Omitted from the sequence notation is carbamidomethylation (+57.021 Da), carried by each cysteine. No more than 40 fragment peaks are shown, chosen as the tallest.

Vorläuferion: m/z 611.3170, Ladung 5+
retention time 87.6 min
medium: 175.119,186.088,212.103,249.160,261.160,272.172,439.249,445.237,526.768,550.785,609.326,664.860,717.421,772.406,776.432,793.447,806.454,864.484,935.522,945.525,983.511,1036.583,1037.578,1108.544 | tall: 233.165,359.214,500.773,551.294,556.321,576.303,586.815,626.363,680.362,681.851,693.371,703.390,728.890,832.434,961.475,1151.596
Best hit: YVHDNGRLPVPNFSAGGVATPADAALMRR
Confidence in the match: very likely, 90%
PTMs: none
Elemental formula: C133H210N42O39S
Calculated monoisotopic mass: 3051.5461 Da
Precursor mass error: +0.8 ppm
Share of listed intensity explained: 49%
Backbone bonds with an ion: 12 of 28
Observed mass: 3051.549 Da
Residues the ladder does not order: Y1-P9, P11-N12, G17-V18, P21-D23, A24-R28
Annotation:
- y1, 175.119
- int. AGG, 186.088
- int. PN, 212.103
- y6++, 359.214
- y3-NH3, 445.237
- y9++, 500.773
- b9++, 526.768
- y10++, 551.294
- b10++, 576.303
- y11++, 586.815
- y13++, 664.860
- b12++, 681.851
- y14++, 693.371
- y6, 717.421
- y15++, 728.890
- y16++, 772.406
- y9-NH3, 983.511
- b10, 1151.596

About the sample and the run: The sample was obtained from Fusobacterium nucleatum subsp. nucleatum ATCC 23726. Gel band excision with in-gel trypsin digestion, or reduction/alkylation, acetone precipitation, Lys-C/trypsin digestion of total protein; nanoLC-MS/MS on Orbitrap Fusion ETD with EASY-nLC 1000; MaxQuant label-free quantification. Experimental condition: strain: ATCC 23726; material: cells; genome: NZ_CP028109.1. Proteins were cut into peptides with trypsin. Measured on Orbitrap Fusion (HCD).